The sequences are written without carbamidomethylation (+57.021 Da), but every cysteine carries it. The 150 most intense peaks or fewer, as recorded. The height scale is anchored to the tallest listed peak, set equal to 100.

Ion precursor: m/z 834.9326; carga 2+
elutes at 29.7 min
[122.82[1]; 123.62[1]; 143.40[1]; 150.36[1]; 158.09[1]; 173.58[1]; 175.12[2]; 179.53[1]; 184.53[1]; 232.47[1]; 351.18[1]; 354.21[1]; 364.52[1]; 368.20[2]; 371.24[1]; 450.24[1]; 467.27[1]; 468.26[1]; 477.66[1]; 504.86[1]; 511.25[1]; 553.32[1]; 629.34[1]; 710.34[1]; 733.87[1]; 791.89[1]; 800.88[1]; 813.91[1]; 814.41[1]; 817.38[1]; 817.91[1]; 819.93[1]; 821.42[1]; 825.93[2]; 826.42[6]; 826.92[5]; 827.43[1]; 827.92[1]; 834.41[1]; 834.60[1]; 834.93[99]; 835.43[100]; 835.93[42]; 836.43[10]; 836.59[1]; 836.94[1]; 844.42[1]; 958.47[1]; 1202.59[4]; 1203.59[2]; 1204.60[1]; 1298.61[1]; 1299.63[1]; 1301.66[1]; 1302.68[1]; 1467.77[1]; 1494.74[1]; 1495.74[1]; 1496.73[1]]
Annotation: y1 +R at 175.12; y3 +PV at 371.24; y6 +GSN at 629.34; y8 +SQ at 844.42; y9 +N at 958.47; y11 +PF at 1202.59; y12 +V at 1301.66; b3 +PNR at 368.20; b4 +V at 467.27; b14 at 1494.74; y1-NH3 at 158.09; y3-NH3 at 354.21; b3-NH3 at 351.18; b4-NH3 at 450.24; p-H2O^2 at 825.93; p-NH3^2 at 826.42; p^2 at 834.93; p-NH3^2 M+1 at 826.92; p-NH3^2 M+2 at 827.43; p^2 M+1 at 835.43; p^2 M+2 at 835.93; p^2 M+3 at 836.43; y11 M+1 at 1203.59; y11 M+2 at 1204.60; b14 M+1 at 1495.74; b14 M+2 at 1496.73
Top hit: PNRVPFNSQGSNPVR [secure, 99%]
Molecular formula: C71H113N25O22 | Backbone bonds with an ion: 7 of 14 | Observed mass: 1667.851 Da | Order not shown by the fragments: P1-R3, P5-F6, S8-Q9, G10-N12, P13-V14

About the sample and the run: Material from Homo sapiens was analysed. Proteins were subjected to digestion with trypsin. Fragmentation mode: HCD.